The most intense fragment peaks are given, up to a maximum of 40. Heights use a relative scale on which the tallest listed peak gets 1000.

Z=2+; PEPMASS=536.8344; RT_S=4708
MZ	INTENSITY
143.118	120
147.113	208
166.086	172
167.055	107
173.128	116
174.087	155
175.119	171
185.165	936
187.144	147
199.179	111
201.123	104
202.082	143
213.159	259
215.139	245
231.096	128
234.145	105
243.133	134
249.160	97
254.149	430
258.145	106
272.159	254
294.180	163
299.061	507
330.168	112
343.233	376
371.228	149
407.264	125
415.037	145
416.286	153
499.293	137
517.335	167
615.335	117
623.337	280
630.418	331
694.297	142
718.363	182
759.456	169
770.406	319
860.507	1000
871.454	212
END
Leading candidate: LVTELTGLVK 99%
Chemical formula: C49H89N11O15
Monoisotopic mass: 1071.6540 Da
Bond coverage: 6 of 9
Protein match: Structural maintenance of chromosomes protein 5 (Smc5, A0ABK0LTW9)
Position in protein: 749-758
Precursor neutral mass: 1071.654 Da
Matched peaks: 147.113 = y1 | 416.286 = y4 | 517.335 = y5 | 630.418 = y6 | 759.456 = y7 | 860.507 = y8 | 213.159 = b2 | 371.228 = y7-18(2+) | 185.165 = a2 | 254.149 = LTG-18 internal | 272.159 = LTG internal | 330.168 = VTE internal

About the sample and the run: Species: Rattus norvegicus. Sample conditions: material: beta cell line (insulinoma cells); extract: anti-FLAG co-immunoprecipitate, on-bead tryptic digest. Digested with trypsin. Spectra were acquired by HCD fragmentation; the instrument was Q Exactive.